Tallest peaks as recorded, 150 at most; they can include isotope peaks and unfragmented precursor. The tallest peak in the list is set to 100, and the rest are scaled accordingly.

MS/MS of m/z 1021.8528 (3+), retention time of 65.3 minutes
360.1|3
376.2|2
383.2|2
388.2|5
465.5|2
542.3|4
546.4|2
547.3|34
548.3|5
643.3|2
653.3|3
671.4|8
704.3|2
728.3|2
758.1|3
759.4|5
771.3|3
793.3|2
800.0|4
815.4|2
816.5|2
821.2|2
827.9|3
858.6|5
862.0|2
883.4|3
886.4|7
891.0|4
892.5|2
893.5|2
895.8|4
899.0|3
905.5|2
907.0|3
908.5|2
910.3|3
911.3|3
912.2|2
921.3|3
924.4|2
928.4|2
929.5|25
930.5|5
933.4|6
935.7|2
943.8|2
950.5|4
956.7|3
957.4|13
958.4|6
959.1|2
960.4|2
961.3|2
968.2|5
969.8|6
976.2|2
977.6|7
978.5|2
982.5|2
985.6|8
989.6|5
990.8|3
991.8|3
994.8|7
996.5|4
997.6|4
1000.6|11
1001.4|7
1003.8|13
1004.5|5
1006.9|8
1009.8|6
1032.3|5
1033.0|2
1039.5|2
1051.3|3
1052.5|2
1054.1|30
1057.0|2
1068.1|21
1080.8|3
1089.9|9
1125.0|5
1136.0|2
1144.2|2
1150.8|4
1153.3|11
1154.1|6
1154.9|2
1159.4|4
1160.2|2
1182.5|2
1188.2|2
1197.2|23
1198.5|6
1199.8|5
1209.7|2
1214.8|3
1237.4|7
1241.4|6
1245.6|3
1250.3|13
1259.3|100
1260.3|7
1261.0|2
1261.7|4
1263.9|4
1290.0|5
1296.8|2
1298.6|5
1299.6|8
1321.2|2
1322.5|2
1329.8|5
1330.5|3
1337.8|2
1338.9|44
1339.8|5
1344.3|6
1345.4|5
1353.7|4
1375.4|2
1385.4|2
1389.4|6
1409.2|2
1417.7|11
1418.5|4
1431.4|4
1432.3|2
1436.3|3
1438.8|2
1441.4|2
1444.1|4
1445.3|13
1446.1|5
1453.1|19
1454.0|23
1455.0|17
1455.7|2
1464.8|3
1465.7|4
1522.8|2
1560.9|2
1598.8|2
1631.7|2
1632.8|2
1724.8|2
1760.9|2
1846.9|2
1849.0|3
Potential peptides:
  (tmt)-GTPGESGAAGPSGPIGSRGPSGAP(ox)GPDGNK(tmt): moderate, 70%
Observed mass: 3062.537 Da
Assigned peaks: 388.2 b2, 542.3 b4, 547.3 y3, 548.3 y3 iso1, 671.4 b5, 759.4 y5, 800.0 y15++, 815.4 b7, 816.5 y6, 886.4 b8, 929.5 y7, 930.5 y7 iso1, 957.4 b9, 958.4 b9 iso1, 982.5 y8-H2O, 996.5 b10-H2O, 1000.6 y8, 1001.4 y8 iso1, 1003.8 b21++, 1054.1 y21++, 1068.1 b23++, 1089.9 y22++, 1153.3 b25++, 1197.2 y25++, 1198.5 b12, 1250.3 b27-H2O++, 1259.3 b27++, 1261.7 y26++, 1298.6 y12, 1338.9 y28++, 1465.7 b15, 1522.8 b16, 1598.8 y15

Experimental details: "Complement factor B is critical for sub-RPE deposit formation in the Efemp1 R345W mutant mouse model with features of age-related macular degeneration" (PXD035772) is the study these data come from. Source organism: Mus musculus. Protease used: trypsin. Precursors were fragmented using CID; instrument: Orbitrap Fusion Lumos. MS2 resolution: low (0.5 m/z tolerance).